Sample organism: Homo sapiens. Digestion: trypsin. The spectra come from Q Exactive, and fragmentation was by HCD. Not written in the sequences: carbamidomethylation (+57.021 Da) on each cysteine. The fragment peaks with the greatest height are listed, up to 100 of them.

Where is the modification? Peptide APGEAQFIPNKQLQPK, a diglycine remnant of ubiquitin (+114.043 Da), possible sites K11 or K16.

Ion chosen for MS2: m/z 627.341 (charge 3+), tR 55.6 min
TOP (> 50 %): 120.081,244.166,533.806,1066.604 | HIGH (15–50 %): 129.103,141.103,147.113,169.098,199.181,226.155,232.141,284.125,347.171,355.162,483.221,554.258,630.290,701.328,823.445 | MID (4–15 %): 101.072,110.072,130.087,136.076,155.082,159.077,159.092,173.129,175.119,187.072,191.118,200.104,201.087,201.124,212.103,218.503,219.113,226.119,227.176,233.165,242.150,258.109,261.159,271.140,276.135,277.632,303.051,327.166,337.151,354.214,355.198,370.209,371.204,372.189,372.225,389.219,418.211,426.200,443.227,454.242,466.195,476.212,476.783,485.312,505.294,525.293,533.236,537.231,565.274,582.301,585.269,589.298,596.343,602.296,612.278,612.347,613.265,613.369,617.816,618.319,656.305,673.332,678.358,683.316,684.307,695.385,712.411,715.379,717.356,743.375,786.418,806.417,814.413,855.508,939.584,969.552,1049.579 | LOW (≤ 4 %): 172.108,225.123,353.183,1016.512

Answer: K11 (APGEAQFIPNK[GG]QLQPK). Judged by y1 at 147.113, y2 at 244.166 and y5 at 613.369, the fit is to K11 and not to K16.

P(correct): 0.99
Assignments:
y2 244.166
imm(F) 120.081
y8^2+ 533.806
y8 1066.604
a2 141.103
b4 355.162
b7 701.328
internal PGE 284.125
internal PGEAQF 630.290
internal PNK[GG]QLQ 823.445
b6 554.258
internal PGEAQ 483.221
internal AQF 347.171
y1-H2O 129.103
y1 147.113
b2 169.098
y2-H2O 226.155
internal AQ 200.104
y5 613.369
internal PNK[GG]QL 695.385
internal PNK[GG]Q 582.301
y3-NH3 355.198
internal PNK[GG] 454.242
y8-NH3^2+ 525.293
internal GE 187.072
b8 814.413
y3-H2O 354.214
internal PN 212.103
imm(Q) 101.072
internal PG 155.082
y4 485.312
y6 855.508
a7 673.332
internal EAQF 476.212
internal GEA 258.109
y1-NH3 130.087
internal FI-CO 233.165
y8-NH3 1049.579
y7 969.552
internal K[GG]QLQ 612.347
b3 226.119
a4 327.166
y3 372.225
b5 426.200
internal QF 276.135
internal K[GG]Q 371.204
internal QLQ 370.209
b4-H2O 337.151
internal FI 261.159
y5-NH3 596.343
internal QFI 389.219
internal GE-CO 159.077
internal QL 242.150
b7-H2O 683.316
a8 786.418
b6-NH3 537.231
internal EA 201.087
b7-NH3 684.307
internal AQ-CO 172.108